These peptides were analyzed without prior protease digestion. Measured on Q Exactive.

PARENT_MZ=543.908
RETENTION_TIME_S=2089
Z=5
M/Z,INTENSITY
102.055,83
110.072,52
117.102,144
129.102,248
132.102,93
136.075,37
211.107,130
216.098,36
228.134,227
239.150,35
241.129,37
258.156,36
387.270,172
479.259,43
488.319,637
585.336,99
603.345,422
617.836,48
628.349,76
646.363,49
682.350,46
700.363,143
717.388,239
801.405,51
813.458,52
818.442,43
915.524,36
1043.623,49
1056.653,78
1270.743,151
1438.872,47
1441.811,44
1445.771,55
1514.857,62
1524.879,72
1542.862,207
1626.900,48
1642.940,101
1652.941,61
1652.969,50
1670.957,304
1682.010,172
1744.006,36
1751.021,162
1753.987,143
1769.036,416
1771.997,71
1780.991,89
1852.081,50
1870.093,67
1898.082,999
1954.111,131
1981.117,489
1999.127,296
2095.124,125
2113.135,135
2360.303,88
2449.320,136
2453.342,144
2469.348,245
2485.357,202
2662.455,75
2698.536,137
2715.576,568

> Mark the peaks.
132.102  y1 +L
387.270  y3 +RV
488.319  y4 +T
603.345  y5 +D
717.388  y6 +N
818.442  y7 +T
1445.771  y13
2360.303  y21
228.134  b2 +VQ
1056.653  b9
1270.743  b11 +VD
1682.010  b15
1769.036  b16 +S
1898.082  b17 +E
1999.127  b18 +T
2485.357  b22
585.336  y5-H2O
700.363  y6-NH3
801.405  y7-NH3
211.107  b2-NH3
1751.021  b16-H2O
1981.117  b18-H2O
1870.093  a17
216.098  internal TN
258.156  internal TR
102.055  immonium E

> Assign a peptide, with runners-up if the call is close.
  VQKTTTRKIVDGRVVSETNDTRVL (0.99)

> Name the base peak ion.
You are looking at b17 at m/z 1898.082, which corresponds to the first 17 residues (VQKTTTRKIVDGRVVSE), charge 1+.

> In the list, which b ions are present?
b2, b9, b11, b15, b16, b17, b18 and b22.